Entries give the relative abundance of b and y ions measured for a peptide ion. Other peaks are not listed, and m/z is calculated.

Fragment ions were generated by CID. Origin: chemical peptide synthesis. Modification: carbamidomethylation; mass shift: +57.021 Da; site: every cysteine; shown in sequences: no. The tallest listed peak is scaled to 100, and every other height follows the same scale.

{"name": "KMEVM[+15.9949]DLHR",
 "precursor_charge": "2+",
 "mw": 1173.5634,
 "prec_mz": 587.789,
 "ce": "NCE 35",
 "peak_list": [[523.74, 100, "y8++"], [425.26, 68, "y3"], [915.44, 55, "y7"], [1046.48, 55, "y8"], [750.32, 45, "b6"], [1000.46, 41, "b8"], [687.32, 36, "y5"], [786.39, 32, "y6"], [458.22, 23, "y7++"], [175.12, 18, "y1"], [488.25, 18, "b4"], [540.29, 18, "y4"], [389.19, 14, "b3"], [260.14, 9, "b2"], [312.18, 9, "y2"], [500.73, 9, "b8++"], [863.40, 5, "b7"]]}

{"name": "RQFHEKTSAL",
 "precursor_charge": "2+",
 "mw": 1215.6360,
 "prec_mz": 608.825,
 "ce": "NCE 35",
 "peak_list": [[543.28, 100, "b9++"], [698.34, 26, "b5"], [569.29, 24, "b4"], [507.76, 21, "b8++"], [826.43, 20, "b6"], [413.72, 17, "b6++"], [464.24, 15, "b7++"], [519.31, 10, "y5"], [432.24, 8, "b3"], [648.36, 6, "y6"], [391.22, 5, "y4"], [530.77, 5, "y9++"], [349.67, 4, "b5++"], [260.16, 3, "y5++"], [932.48, 3, "y8"], [285.17, 2, "b2"], [466.75, 2, "y8++"], [785.42, 2, "y7"], [1060.54, 2, "y9"], [203.14, 1, "y2"], [927.48, 1, "b7"]]}

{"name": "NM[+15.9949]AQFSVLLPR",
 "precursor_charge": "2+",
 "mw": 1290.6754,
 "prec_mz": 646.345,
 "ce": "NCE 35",
 "peak_list": [[272.17, 100, "y2"], [385.26, 88, "y3"], [1020.52, 62, "b9"], [1030.60, 54, "y9"], [831.51, 50, "y7"], [684.44, 42, "y6"], [498.34, 38, "y4"], [907.43, 38, "b8"], [262.09, 33, "b2"], [959.57, 29, "y8"], [461.18, 21, "b4"], [597.41, 21, "y5"], [608.25, 21, "b5"], [333.12, 12, "b3"], [794.35, 12, "b7"], [589.32, 8, "y10++"], [695.28, 8, "b6"], [515.81, 4, "y9++"]]}